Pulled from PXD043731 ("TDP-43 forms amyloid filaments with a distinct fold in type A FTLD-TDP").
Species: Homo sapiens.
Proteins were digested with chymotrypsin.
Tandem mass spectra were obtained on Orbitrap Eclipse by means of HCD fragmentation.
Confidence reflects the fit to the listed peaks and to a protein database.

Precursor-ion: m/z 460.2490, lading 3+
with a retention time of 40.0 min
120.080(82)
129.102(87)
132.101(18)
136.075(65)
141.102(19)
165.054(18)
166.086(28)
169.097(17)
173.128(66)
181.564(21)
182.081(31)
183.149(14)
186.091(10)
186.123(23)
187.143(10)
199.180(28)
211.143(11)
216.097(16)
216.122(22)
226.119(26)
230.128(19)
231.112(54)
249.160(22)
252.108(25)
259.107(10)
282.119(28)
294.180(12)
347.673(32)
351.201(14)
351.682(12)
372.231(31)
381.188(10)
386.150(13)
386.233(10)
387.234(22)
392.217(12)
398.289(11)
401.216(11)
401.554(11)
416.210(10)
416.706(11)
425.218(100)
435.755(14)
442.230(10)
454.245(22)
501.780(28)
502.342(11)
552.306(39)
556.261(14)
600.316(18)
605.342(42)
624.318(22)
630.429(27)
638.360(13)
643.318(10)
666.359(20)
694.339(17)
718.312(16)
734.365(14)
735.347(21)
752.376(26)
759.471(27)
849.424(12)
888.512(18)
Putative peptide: QFTNEEKRTLL
Posterior probability: 99%
Mass error: -0.0 ppm | Intensity explained: 20% | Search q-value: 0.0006 | Taxon: Homo sapiens | Precursor neutral mass: 1377.725 Da | Termini: one end was not made by the enzyme | Order not shown by the fragments: Q1-F2, K7-L10
Assigned peaks: {"imm(F)": 120.080, "y1+": 132.101, "b2-NH3+": 259.107, "y7-H2O++": 435.755, "p-H2O+++": 454.245, "y8++": 501.780, "y9++": 552.306, "b10++": 624.318, "y5+": 630.429, "y6+": 759.471, "y7+": 888.512}